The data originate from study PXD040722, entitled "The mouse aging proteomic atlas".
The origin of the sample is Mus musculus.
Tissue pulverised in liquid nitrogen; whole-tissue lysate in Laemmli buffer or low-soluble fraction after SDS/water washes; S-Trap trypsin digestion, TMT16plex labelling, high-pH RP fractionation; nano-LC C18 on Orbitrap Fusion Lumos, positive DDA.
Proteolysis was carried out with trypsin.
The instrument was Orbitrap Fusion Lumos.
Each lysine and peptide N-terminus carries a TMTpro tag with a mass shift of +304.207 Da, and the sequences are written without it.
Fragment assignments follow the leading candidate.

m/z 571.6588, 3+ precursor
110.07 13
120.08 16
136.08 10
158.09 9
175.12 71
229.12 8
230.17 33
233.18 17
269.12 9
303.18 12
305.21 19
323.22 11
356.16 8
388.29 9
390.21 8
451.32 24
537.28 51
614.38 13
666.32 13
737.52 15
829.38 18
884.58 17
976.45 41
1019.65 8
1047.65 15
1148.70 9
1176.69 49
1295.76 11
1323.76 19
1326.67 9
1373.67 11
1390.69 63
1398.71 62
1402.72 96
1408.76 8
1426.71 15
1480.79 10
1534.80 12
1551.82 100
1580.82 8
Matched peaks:
175.12 y1
303.18 y2
390.21 y3
537.28 y4
666.32 y5
829.38 y6
976.45 y7
737.52 b1
884.58 b2
1047.65 b3
1176.69 b4
1323.76 b5
158.09 y1-17
1019.65 a3
1148.70 a4
1295.76 a5
120.08 F immonium
136.08 Y immonium
305.21 intact tag
Interpretation: KFYEFSQR, probability 99%
Chemical formula: C68[13C]14H123N15[15N]4O20
Monoisotopic mass: 1711.9543 Da
Precursor error: +0.2 ppm
Intensity explained: 43%
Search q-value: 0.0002
Organism: Mus musculus
Precursor neutral mass: 1711.955 Da